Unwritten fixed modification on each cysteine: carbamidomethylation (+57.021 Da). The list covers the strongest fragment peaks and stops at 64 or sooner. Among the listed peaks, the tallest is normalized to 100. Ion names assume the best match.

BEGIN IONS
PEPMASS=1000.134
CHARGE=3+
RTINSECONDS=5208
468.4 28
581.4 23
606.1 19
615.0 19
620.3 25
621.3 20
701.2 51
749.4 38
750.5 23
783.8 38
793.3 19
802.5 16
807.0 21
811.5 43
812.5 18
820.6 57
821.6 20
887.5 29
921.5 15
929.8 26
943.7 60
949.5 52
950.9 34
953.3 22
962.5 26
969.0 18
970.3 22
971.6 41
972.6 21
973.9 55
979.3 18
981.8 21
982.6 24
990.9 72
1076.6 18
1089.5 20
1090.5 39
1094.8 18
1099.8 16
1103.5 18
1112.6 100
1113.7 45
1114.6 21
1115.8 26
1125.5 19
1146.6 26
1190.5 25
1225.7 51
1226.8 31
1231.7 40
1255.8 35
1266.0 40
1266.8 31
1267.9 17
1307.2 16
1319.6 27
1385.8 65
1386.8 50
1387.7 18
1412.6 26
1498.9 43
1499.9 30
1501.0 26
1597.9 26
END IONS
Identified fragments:
y_4	620.3
y_5	749.4
y_6	820.6
y_7	949.5
y_8	1112.6
y_9	1225.7
y_10	1385.8
y_11	1498.9
y_12	1597.9
y_20++	1266.0
b_4	468.4
b_5	581.4
b_7	811.5
b_8	971.6
b_9	1099.8
b_10++	615.0
b_12++	701.2
b_14++	807.0
b_16++	943.7
b_18++	1089.5
b_19++	1125.5
y_6-H2O	802.5
b_7 13C	812.5
y_6 13C	821.6
b_8 13C	972.6
y_8 13C	1113.7
y_9 13C	1226.8
y_10 13C	1386.8
Putative peptide: RVPDITECKEGDVLCIYEAEMQWR at M+1
Assignment confidence: 0.40
Measured neutral mass: 2997.380 Da (M+1 peak)

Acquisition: This one is from Mus musculus. Peptides were generated by digestion with trypsin. The mass spectrometer used was LTQ Orbitrap Elite, with CID as the fragmentation method. Expect fragment mass errors of up to 0.5 m/z.